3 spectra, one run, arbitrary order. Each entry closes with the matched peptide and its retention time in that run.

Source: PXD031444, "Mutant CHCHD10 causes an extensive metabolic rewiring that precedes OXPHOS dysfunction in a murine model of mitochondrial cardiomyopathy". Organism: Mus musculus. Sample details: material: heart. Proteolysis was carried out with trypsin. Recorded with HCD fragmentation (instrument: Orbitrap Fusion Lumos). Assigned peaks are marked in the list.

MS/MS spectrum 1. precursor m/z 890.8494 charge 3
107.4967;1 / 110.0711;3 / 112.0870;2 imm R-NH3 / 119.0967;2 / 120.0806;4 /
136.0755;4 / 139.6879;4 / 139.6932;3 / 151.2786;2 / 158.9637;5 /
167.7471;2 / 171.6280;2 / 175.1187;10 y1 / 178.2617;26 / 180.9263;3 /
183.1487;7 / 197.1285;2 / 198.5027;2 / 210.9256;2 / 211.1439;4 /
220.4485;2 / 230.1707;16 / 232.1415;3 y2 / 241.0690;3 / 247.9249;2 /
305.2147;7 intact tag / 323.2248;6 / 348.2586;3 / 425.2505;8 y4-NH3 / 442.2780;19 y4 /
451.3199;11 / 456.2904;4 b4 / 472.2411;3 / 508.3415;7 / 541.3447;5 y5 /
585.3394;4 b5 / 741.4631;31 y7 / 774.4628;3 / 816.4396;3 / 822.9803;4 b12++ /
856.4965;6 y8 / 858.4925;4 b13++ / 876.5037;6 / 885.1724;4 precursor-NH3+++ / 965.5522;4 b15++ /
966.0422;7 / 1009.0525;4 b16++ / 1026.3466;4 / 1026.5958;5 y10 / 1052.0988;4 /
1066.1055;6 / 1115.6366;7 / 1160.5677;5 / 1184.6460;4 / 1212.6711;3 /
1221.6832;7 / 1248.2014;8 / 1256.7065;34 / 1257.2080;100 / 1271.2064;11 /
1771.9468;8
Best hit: ISVREPMQTGIK[TMTpro]AVDSLVPIGR
Reliability: 99%
Next best: nothing close
Elution time: 79.5 minutes

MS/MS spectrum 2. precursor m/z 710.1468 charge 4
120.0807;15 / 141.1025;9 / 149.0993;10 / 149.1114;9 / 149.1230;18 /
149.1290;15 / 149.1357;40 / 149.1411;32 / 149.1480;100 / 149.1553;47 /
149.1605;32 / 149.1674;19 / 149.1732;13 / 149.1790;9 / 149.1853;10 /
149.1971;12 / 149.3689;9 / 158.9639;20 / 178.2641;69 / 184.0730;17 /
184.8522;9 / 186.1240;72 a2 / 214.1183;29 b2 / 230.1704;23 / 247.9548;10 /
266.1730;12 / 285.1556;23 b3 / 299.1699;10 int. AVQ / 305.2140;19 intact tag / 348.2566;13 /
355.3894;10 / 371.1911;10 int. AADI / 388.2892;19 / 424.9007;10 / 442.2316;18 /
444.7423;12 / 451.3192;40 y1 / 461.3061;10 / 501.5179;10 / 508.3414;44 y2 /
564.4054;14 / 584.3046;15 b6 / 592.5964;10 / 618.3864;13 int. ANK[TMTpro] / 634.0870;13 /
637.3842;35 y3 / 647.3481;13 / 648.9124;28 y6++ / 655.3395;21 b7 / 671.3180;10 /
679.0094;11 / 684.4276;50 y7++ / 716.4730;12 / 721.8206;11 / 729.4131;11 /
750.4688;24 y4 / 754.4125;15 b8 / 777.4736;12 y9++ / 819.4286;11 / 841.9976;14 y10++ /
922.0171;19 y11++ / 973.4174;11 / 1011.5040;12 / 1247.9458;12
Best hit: NVAADIAVQLC[Carbamidomethyl]ESVANK[TMTpro]LEGK[TMTpro]
Reliability: 99%
Next best: nothing close
Elution time: 111.7 minutes

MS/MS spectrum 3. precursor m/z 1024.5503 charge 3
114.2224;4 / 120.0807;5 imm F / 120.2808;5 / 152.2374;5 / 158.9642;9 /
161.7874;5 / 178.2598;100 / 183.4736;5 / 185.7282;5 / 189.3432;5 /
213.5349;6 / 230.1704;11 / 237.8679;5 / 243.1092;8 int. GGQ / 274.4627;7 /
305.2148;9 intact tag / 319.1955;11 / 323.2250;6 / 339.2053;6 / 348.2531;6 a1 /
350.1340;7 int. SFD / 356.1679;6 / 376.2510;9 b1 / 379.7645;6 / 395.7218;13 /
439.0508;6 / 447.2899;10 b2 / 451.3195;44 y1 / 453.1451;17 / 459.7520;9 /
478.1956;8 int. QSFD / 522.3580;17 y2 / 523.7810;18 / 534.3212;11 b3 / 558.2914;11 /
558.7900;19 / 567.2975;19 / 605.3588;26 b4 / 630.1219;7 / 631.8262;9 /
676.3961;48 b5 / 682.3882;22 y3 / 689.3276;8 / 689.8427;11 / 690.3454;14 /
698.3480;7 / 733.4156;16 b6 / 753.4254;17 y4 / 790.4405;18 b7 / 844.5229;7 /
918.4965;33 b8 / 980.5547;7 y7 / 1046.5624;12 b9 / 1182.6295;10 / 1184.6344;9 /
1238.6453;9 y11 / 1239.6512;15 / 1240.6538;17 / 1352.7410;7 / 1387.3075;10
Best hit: [TMTpro]-AASAAGGQQSFDLLVIGGGSGGLAC[Carbamidomethyl]AK[TMTpro]
Reliability: 99%
Next best: nothing close
Elution time: 88.1 minutes